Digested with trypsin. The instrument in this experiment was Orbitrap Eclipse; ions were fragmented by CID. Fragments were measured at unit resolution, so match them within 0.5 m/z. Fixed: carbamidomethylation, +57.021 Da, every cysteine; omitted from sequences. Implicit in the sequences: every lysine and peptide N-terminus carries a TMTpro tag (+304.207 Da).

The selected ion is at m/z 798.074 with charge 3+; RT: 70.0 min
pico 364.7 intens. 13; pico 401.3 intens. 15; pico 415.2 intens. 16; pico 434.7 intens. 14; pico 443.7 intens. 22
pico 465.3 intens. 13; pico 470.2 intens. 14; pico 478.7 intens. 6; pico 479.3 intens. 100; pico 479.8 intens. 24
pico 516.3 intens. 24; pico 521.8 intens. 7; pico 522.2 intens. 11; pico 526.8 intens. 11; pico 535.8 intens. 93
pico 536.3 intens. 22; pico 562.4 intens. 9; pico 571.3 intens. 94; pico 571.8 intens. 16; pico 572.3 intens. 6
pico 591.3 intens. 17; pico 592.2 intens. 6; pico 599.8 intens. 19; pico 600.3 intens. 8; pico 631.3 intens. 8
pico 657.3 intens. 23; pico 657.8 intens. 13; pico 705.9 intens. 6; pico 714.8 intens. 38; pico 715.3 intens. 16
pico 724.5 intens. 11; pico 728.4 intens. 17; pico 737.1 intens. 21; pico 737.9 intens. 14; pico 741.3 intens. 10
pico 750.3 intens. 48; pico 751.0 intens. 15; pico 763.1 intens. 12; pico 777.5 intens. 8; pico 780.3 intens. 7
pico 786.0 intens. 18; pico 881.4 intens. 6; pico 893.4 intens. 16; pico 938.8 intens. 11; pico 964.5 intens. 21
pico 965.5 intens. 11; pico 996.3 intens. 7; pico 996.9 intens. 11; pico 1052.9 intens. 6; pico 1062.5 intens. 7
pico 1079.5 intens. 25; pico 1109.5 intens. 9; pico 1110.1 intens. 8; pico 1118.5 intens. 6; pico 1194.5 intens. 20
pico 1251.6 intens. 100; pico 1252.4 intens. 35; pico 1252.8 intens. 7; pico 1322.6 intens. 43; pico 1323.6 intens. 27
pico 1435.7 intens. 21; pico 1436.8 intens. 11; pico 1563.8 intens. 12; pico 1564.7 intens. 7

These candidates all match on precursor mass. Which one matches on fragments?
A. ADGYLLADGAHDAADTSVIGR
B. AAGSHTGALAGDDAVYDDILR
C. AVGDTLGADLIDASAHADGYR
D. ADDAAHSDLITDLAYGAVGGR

Option B.

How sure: secure
Peak assignments: y3 401.3; y4 516.3; y5 631.3; y7 893.4; y8 964.5; y9 1079.5; y10 1194.5; y11 1251.6; y12 1322.6; y13 1435.7; y15 1563.8; b4 591.3; b5 728.4; b5^2+ 364.7; b6^2+ 415.2; b7^2+ 443.7; b8^2+ 479.3; b9^2+ 535.8; b10^2+ 571.3; b11^2+ 599.8; b12^2+ 657.3; b13^2+ 714.8; b14^2+ 750.3; b16^2+ 881.4; b17^2+ 938.8; b18^2+ 996.9; b19^2+ 1052.9; b20^2+ 1109.5; y9-NH3 1062.5; b10-H2O^2+ 562.4; b13-H2O^2+ 705.9; b14-H2O^2+ 741.3; b4 M+1 592.2; y8 M+1 965.5; y11 M+1 1252.4; y12 M+1 1323.6; y13 M+1 1436.8; y15 M+1 1564.7